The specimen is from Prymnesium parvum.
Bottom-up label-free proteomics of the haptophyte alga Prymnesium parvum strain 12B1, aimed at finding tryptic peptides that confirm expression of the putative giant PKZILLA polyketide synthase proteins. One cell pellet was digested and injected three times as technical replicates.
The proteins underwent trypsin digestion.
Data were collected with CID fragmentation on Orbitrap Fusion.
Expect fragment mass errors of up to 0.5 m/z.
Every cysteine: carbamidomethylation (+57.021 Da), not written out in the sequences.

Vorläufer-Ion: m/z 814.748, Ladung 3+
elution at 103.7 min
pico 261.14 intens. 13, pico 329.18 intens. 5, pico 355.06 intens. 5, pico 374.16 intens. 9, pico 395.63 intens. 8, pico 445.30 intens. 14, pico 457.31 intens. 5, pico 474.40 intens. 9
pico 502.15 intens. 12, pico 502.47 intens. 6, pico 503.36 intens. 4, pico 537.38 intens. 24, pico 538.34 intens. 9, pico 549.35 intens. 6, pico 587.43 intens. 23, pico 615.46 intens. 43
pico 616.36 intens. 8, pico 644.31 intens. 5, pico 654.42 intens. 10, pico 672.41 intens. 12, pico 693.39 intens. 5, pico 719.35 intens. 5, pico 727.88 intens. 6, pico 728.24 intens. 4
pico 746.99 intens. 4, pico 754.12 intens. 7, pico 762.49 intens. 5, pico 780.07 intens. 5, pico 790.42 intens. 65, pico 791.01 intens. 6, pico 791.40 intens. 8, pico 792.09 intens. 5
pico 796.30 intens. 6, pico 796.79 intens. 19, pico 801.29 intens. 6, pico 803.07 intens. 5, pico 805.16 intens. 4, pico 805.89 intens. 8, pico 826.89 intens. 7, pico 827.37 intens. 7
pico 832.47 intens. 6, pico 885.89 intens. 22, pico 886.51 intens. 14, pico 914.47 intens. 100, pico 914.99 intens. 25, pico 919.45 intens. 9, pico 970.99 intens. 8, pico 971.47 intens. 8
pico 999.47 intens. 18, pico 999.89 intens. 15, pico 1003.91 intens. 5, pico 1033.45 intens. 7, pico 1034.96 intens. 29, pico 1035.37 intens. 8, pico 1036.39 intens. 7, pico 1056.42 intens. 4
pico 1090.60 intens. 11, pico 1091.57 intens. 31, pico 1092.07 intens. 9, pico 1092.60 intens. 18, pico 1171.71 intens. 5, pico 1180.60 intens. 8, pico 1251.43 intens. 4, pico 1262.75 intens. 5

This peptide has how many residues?
The peptide has 24 residues.

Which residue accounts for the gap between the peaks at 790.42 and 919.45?
A difference of 129.03 is observed; it matches glutamate (E), residue mass 129.04.

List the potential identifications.
  LFLAGIGPDGHIAFNEPGSSLSSR (confidence 0.99)

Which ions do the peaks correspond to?
b2	261.14
b3	374.16
b4	445.30
a5	474.40
y5	549.35
a6 or b12-H2O^2+	587.43
b6	615.46
b6 isotope	616.36
b7-H2O	654.42
b7	672.41
y7	693.39
b15^2+	762.49
y15^2+	780.07
y8	790.42
b16^2+	826.89
y17^2+	885.89
y18^2+	914.47
y9	919.45
y19^2+	970.99
y20^2+	999.47
y10	1033.45
y21^2+	1034.96
y11	1180.60
b13	1262.75

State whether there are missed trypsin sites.
None were missed.

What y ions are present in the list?
y5, y7, y8, y9, y10, y11, y15, y17, y18, y19, y20 and y21.